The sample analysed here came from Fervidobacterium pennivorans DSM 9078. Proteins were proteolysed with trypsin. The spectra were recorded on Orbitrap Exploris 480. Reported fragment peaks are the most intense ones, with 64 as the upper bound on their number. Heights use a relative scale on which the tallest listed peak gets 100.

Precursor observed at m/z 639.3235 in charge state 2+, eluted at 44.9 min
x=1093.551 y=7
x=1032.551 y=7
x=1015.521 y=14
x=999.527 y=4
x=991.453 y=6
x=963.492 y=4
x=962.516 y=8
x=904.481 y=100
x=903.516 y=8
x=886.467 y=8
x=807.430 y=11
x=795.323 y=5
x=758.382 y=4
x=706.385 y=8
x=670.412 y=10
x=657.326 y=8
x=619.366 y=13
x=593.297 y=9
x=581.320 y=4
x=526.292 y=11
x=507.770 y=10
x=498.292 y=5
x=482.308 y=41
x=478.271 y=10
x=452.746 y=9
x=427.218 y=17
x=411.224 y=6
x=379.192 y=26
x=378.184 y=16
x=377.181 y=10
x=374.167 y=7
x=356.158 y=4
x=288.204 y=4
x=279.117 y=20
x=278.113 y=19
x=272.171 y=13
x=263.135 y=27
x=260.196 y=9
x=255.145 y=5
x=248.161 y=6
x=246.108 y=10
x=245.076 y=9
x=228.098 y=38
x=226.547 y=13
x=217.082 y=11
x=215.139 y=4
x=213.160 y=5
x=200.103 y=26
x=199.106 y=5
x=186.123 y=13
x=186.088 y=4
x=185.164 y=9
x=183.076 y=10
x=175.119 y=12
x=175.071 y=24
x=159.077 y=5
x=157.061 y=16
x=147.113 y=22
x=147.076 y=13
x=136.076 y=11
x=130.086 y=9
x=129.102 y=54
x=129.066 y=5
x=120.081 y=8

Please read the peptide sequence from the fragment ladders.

The neutral mass calculated from the precursor m/z 639.3235 and charge 2+ is 1276.632 Da.

We read the y series from the C-terminus, starting from water plus a proton (19.018):
y1 147.113: +128.095 = K
y2 248.161: +101.048 = T
y4 478.271: +230.110 = a gap that may be E + T, or M + V (this step gives no order)
y5 593.297: +115.026 = D
y6 706.385: +113.088 = L/I
y7 807.430: +101.045 = T
y8 904.481: +97.051 = P
y9 1032.551: +128.070 = Q
Delta (MH+ - last y): 245.09 = a gap that may be M + N (this step gives no order)

For the b series, read from the N-terminus and start from a proton (1.007):
b2 175.071: +174.064 = tentatively S + S
b3 246.108: +71.037 = A
b4 374.167: +128.059 = Q

Reading, N- to C-terminus: <174.064>AQPTLD<230.110>TK (unresolved stretches are given as masses). Read L as L or I.

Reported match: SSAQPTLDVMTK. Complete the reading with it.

174.064: SS, 174.064 by calculation
230.110: VM, 230.109 by calculation
The peptide's calculated mass is 1276.633 Da.

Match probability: 99%
Explained peaks:
  129.102 y1-18
  130.086 y1-17
  147.076 a2
  147.113 y1
  157.061 b2-18
  175.071 b2
  228.098 b3-18
  246.108 b3
  248.161 y2
  356.158 b4-18
  374.167 b4
  427.218 int PTLD
  452.746 y8^2
  478.271 y4
  507.770 y9-18^2
  593.297 y5
  657.326 int PTLDVM
  706.385 y6
  807.430 y7
  886.467 y8-18
  904.481 y8
  1015.521 y9-17
  1032.551 y9